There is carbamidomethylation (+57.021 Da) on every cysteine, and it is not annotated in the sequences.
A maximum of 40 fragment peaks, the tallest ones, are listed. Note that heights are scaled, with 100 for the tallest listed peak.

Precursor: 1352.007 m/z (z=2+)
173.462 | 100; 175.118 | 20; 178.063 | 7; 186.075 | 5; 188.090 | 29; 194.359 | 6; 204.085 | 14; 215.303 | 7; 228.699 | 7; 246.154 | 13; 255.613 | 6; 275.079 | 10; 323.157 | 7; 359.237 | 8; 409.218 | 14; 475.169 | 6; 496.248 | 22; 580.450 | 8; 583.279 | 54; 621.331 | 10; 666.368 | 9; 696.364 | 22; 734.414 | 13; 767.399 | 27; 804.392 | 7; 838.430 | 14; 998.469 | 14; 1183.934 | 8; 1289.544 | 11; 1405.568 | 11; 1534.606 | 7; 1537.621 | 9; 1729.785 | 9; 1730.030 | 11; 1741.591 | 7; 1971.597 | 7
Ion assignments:
m/z 175.118: y1 +R
m/z 246.154: y2 +A
m/z 409.218: y3 +Y
m/z 496.248: y4 +S
m/z 583.279: y5 +S
m/z 696.364: y6 +L
m/z 767.399: y7 +A
m/z 838.430: y8 +A
m/z 998.469: y9 +C
m/z 1289.544: y11 +CM
Rank 1: YDTCNCQNNEDCMCAALSSYAR
Assignment confidence: 0.90
Modifications: only the fixed ones
Chemical formula: C104H159N33O42S5
Monoisotopic mass: 2701.9924 Da
Precursor neutral mass: 2701.999 Da
Residues the ladder does not order: Y1-D11, C12-M13

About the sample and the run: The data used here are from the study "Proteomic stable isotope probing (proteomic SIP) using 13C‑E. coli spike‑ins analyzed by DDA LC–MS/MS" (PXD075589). Fecal and culture pellets lysed in SDS/DTT with sonication, TCA/acetone precipitation, urea resolubilisation, iodoacetamide alkylation, FASP trypsin digestion, desalting; spike-in mixes analysed by nanoLC-MS/MS (XSelect CSH C18) on Orbitrap Fusion in DDA mode. Digestion of the proteins employed trypsin. How were the spectra acquired? On Orbitrap Fusion, using HCD.